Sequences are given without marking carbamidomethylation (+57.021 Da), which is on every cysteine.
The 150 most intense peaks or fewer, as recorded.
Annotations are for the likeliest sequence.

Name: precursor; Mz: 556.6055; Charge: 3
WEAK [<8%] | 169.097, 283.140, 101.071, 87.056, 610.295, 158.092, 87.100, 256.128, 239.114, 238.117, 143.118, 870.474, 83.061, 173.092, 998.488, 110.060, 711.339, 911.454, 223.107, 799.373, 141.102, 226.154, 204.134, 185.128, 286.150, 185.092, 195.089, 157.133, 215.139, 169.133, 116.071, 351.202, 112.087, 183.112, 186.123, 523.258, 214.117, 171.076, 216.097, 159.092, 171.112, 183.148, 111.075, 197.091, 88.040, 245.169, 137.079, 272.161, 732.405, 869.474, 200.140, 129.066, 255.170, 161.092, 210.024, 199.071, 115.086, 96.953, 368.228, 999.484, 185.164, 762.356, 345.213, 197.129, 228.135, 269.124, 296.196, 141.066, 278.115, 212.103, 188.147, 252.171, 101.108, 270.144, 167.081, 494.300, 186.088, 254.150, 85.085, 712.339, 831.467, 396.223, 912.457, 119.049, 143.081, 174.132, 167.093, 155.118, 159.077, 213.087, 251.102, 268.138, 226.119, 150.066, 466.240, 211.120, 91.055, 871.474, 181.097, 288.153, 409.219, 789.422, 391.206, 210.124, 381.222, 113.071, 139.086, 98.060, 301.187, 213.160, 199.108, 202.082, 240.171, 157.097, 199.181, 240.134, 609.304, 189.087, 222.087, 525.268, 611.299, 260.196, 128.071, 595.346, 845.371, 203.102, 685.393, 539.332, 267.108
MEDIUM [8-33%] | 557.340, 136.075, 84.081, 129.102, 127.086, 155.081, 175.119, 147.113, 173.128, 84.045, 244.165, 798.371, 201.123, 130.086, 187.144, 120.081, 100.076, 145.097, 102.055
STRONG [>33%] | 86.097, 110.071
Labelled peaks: 147.113 y1, 260.196 y2, 494.300 y4, 595.346 y5, 732.405 y6, 789.422 y7, 214.117 b2, 129.102 y1-H2O, 130.086 y1-NH3, 197.091 b2-NH3, 186.123 a2, 84.045 imm(E-H2O), 84.081 imm(K-NH3), 86.097 imm(L/I), 87.056 imm(N), 101.108 imm(K), 102.055 imm(E), 110.071 imm(H), 120.081 imm(F), 136.075 imm(Y), 85.085 imm(K-NH3) isotope, 87.100 imm(L/I) isotope, 111.075 imm(H) isotope, 137.079 imm(Y) isotope
Rank 1: VNTSYNAEGHTFSLK
Match confidence: 90%
Mods: none
Share of listed intensity explained: 40%
Bonds covered: 7 of 14
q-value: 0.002
Measured neutral mass: 1666.795 Da

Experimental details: Proteins were digested with trypsin. The fragments were produced by HCD.